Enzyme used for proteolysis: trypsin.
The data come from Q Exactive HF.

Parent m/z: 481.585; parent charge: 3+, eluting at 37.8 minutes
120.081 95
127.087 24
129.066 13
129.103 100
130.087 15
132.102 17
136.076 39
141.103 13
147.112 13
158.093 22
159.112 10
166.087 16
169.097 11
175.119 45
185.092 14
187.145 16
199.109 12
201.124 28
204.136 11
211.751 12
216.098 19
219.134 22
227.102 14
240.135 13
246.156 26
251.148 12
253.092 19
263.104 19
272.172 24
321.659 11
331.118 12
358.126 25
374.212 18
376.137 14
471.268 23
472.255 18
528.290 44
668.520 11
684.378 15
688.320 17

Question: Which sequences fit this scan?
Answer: APLYNEAGVGPQAR
P(correct): 99%

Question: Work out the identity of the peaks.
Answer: y1 at 175.119; y2 at 246.156; y3 at 374.212; y4 at 471.268; y5 at 528.290; y7 at 684.378; b2 at 169.097; y1-NH3 at 158.093; a2 at 141.103; immonium Y at 136.076

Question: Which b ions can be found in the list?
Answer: b2.

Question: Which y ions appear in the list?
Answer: y1, y2, y3, y4, y5 and y7.

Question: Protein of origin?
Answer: Uncharacterized protein (ALT_2405, A0AAN4PE96, Aspergillus lentulus), residues 111 to 124; number of other genes with the same peptide: 1.

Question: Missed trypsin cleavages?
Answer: Zero missed sites.